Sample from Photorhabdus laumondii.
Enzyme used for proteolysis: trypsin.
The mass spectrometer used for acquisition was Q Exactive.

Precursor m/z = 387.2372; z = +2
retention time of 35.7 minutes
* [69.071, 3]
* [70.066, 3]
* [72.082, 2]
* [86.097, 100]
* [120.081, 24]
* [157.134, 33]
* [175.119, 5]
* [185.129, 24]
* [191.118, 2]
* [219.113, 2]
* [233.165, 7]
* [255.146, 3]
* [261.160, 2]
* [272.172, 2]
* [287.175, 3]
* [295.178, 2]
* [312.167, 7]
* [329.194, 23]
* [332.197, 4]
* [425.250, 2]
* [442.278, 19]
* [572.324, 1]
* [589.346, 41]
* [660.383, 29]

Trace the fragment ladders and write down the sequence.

Precursor record: m/z 387.2372 | charge 2+ | neutral mass 772.460 Da.

Start at 19.018 (water plus a proton) and follow the y series from the C-terminus:
y1 175.119: +156.101 = R
y2 272.172: +97.053 = P
y3 329.194: +57.022 = G
y4 442.278: +113.084 = L/I
y5 589.346: +147.068 = F
y6 660.383: +71.037 = A
MH+ minus the last y ion: 113.08 = L/I

b series (read from the N-terminus; start 1.007, a proton):
b2 185.129: +184.122 = perhaps A + L/I (order unknown)
b3 332.197: +147.068 = F

The matched peptide reads IAFLGPR and has a calculated mass of 772.460 Da. These steps cannot tell L from I.

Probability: 0.99
Marked peaks: {"immonium P": 70.066, "immonium L/I": 86.097, "immonium F": 120.081, "a2": 157.134, "y1": 175.119, "b2": 185.129, "internal AF-28": 191.118, "internal AF": 219.113, "internal FL-28": 233.165, "y2-17": 255.146, "internal FL": 261.160, "y2": 272.172, "y5^2+": 295.178, "y3-17": 312.167, "y3": 329.194, "b3": 332.197, "y4-17": 425.250, "y4": 442.278, "y5-17": 572.324, "y5": 589.346, "y6": 660.383}